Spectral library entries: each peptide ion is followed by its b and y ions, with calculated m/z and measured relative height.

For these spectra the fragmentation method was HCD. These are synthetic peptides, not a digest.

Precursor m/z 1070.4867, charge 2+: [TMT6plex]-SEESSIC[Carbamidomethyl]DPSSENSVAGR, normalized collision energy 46
175.119|57 (y1+)
232.140|19 (y2+)
303.178|24 (y3+)
317.202|56 (b1+)
402.246|17 (y4+)
446.245|71 (b2+)
489.278|24 (y5+)
575.287|71 (b3+)
603.321|33 (y6+)
662.319|54 (b4+)
732.363|12 (y7+)
749.352|64 (b5+)
819.396|8 (y8+)
862.436|17 (b6+)
906.428|4 (y9+)
1003.480|100 (y10+)
1022.466|8 (b7+)
1137.493|25 (b8+)

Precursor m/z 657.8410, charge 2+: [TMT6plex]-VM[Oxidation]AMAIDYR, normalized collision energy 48
175.119|40 (y1+)
329.239|20 (b1+)
338.182|100 (y2+)
453.209|1 (y3+)
476.274|2 (b2+)
547.311|3 (b3+)
637.330|2 (y5+)
678.352|2 (b4+)

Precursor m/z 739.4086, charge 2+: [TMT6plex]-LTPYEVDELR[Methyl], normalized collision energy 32
189.135|61 (y1+)
302.219|100 (y2+)
343.254|87 (b1+)
431.261|70 (y3+)
444.302|88 (b2+)
517.761|2 (y8++)
546.288|4 (y4+)
568.285|2 (y9++)
645.357|10 (y5+)
704.418|7 (b4+)
774.399|2 (y6+)
833.461|14 (b5+)
932.529|4 (b6+)
937.463|2 (y7+)
1034.515|26 (y8+)
1047.556|16 (b7+)
1135.563|14 (y9+)
1176.599|15 (b8+)
1289.683|4 (b9+)

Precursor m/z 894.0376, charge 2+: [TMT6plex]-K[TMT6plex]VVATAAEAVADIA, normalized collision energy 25
550.366|2 (b7++)
614.887|8 (b8++)
650.405|24 (b9++)
699.940|33 (b10++)
735.458|18 (b11++)
792.972|100 (b12++)
849.514|32 (b13++)
1099.724|1 (b7+)
1228.767|2 (b8+)
1299.804|2 (b9+)
1398.872|2 (b10+)

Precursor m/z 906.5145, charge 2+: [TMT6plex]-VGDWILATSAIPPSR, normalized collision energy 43
175.119|25 (y1+)
262.151|2 (y2+)
329.239|19 (b1+)
359.204|8 (y3+)
386.260|10 (b2+)
456.257|65 (y4+)
501.287|100 (b3+)
569.341|6 (y5+)
640.378|5 (y6+)
687.366|39 (b4+)
727.410|6 (y7+)
800.450|37 (b5+)
828.457|5 (y8+)
899.495|7 (y9+)
913.534|18 (b6+)
984.572|10 (b7+)
1012.579|11 (y10+)
1085.619|3 (b8+)
1125.663|3 (y11+)
1172.651|3 (b9+)
1243.688|2 (b10+)
1311.742|16 (y12+)
1483.790|5 (y14+)

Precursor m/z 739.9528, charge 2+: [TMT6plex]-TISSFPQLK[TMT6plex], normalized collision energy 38
331.218|41 (b1+)
376.276|96 (y1+)
444.302|25 (b2+)
489.360|32 (y2+)
531.334|25 (b3+)
618.366|44 (b4+)
714.471|100 (y4+)
765.434|45 (b5+)
861.540|15 (y5+)
948.572|13 (y6+)
990.546|16 (b7+)
1035.604|20 (y7+)
1148.688|11 (y8+)

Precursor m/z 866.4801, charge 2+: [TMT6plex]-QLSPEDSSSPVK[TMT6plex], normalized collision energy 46
358.229|100 (b1+)
376.276|39 (y1+)
471.313|29 (b2+)
475.344|5 (y2+)
558.345|24 (b3+)
572.397|26 (y3+)
659.429|8 (y4+)
746.461|1 (y5+)
784.440|3 (b5+)
833.493|3 (y6+)
899.467|7 (b6+)
948.520|1 (y7+)
986.499|2 (b7+)
1174.615|2 (y9+)

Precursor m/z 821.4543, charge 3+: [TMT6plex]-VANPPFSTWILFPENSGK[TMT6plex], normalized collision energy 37
329.239|7 (b1+)
376.276|14 (y1+)
400.276|7 (b2+)
430.737|17 (y6++)
433.297|22 (y2+)
504.272|14 (y7++)
514.319|72 (b3+)
520.329|19 (y3+)
611.371|6 (b4+)
617.356|4 (y9++)
634.372|27 (y4+)
763.415|15 (y5+)
855.493|16 (b6+)
860.468|100 (y6+)
942.525|12 (b7+)
1007.536|23 (y7+)
1043.572|31 (b8+)
1120.620|7 (y8+)
1229.652|7 (b9+)
1342.736|3 (b10+)

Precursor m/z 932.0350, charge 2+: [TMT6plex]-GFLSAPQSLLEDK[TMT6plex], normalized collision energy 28
287.192|13 (b1+)
376.276|100 (y1+)
434.260|23 (b2+)
491.303|21 (y2+)
547.344|36 (b3+)
579.832|3 (y8++)
620.345|15 (y3+)
634.376|33 (b4+)
705.413|74 (b5+)
733.429|15 (y4+)
788.943|6 (y12++)
846.513|5 (y5+)
930.525|8 (b7+)
1017.557|5 (b8+)
1061.604|3 (y7+)
1130.641|6 (b9+)
1158.657|53 (y8+)
1229.694|12 (y9+)
1243.725|6 (b10+)
1316.726|16 (y10+)
1372.767|6 (b11+)
1429.810|5 (y11+)
1487.794|20 (b12+)

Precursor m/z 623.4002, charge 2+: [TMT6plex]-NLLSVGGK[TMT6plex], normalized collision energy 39
344.213|100 (b1+)
376.276|16 (y1+)
433.297|22 (y2+)
457.297|87 (b2+)
490.319|78 (y3+)
570.381|59 (b3+)
589.387|35 (y4+)
657.413|47 (b4+)
676.419|77 (y5+)
756.482|16 (b5+)
789.503|35 (y6+)
813.503|9 (b6+)
870.525|5 (b7+)
902.587|15 (y7+)